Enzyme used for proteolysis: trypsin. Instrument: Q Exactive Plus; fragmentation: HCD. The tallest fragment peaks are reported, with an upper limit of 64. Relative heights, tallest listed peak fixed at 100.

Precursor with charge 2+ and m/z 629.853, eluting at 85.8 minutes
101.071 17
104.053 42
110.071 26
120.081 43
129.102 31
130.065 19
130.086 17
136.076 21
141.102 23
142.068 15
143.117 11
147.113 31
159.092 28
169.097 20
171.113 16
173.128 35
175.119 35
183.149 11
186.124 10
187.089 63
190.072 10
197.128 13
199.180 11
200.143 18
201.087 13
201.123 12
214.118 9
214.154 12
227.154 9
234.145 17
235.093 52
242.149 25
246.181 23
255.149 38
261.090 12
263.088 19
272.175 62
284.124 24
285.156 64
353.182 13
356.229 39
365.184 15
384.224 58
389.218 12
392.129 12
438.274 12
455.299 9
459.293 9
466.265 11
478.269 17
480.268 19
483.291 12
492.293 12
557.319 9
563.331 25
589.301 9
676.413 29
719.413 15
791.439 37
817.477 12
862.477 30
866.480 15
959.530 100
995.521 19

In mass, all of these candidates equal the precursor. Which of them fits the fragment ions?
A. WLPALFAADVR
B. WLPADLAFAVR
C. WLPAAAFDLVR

B - WLPADLAFAVR.

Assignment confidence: 99%
Peak annotations: 120.081 = imm. F; 159.092 = imm. W; 175.119 = y1; 272.175 = a2; 284.124 = int PAD; 389.218 = int AFAV; 480.268 = y9++; 492.293 = y4; 563.331 = y5; 676.413 = y6; 791.439 = y7; 862.477 = y8; 959.530 = y9